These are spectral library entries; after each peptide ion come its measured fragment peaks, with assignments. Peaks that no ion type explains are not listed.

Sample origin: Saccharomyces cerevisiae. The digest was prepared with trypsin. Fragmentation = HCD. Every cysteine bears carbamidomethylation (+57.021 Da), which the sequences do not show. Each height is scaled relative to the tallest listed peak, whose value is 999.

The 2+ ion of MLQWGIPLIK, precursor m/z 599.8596
86.097 <308> [immonium L/I] | 101.072 <319> [immonium Q] | 104.054 <122> [immonium M] | 129.103 <71> [y(1)-H2O+] | 130.087 <66> [y(1)-NH3+] |
147.114 <147> [y(1)+] | 159.093 <35> [immonium W] | 183.151 <60> [internal-IP-CO] | 211.146 <134> [internal-IP] | 217.139 <870> [a(2)+] |
242.152 <121> [internal-LQ] | 245.134 <236> [b(2)+] | 260.199 <138> [y(2)+] | 287.153 <47> [internal-QW-CO] | 315.148 <27> [internal-QW] |
324.231 <117> [internal-IPL] | 372.171 <39> [internal-QWG] | 373.194 <222> [b(3)+] | 373.285 <25> [y(3)+] | 381.253 <58> [internal-GIPL] |
470.338 <999> [y(4)+] | 485.256 <30> [internal-LQWG] | 559.274 <27> [b(4)+] | 583.424 <58> [y(5)+] | 616.297 <24> [b(5)+] |
640.445 <358> [y(6)+] | 826.526 <464> [y(7)+] | 937.560 <160> [y(8)-NH3+] | 954.585 <124> [y(8)+] | 1067.669 <36> [y(9)+]
Chance of being right: 99%